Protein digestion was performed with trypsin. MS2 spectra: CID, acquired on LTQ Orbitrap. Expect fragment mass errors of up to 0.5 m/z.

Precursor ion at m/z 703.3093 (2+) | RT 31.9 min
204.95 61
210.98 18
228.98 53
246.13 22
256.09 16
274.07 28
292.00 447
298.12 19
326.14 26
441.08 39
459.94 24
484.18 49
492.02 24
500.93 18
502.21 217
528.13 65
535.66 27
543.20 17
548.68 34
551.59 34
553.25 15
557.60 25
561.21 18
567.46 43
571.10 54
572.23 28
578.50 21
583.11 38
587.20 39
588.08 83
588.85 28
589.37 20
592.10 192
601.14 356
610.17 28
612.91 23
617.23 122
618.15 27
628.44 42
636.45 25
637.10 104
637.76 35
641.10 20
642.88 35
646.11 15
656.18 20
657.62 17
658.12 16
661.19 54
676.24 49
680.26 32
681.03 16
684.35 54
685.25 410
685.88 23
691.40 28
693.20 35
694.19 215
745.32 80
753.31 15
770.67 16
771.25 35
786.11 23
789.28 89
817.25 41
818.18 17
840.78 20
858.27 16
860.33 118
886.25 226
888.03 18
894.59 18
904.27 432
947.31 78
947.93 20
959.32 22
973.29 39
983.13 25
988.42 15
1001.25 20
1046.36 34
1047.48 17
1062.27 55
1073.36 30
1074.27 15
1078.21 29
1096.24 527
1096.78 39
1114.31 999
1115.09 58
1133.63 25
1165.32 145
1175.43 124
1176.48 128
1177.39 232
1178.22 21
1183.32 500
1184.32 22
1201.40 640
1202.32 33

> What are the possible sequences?
EVDDSDKDPLSW
How sure: 0.99
Close rivals: n/a

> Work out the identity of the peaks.
- y1, 204.95
- b2, 228.98
- y2-H2O, 274.07
- y2, 292.00
- b3-H2O, 326.14
- b4-H2O, 441.08
- y4-H2O, 484.18
- y4, 502.21
- b5-H2O, 528.13
- b11++, 601.14
- y5, 617.23
- y5 iso1, 618.15
- b6, 661.19
- p-H2O++, 694.19
- y6, 745.32
- b7-H2O, 771.25
- b7, 789.28
- y7, 860.33
- b8-H2O, 886.25
- b8, 904.27
- y8, 947.31
- a9, 973.29
- b9, 1001.25
- b10, 1114.31
- y10, 1177.39
- y10 iso1, 1178.22
- b11-H2O, 1183.32
- b11, 1201.40
- b11 iso1, 1202.32

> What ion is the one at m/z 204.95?
The ion at m/z 204.95 is y1, corresponding to the last residue (W), charge 1+.

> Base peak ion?
The ion at m/z 1114.31 is b10, corresponding to the first 10 residues (EVDDSDKDPL), charge 1+.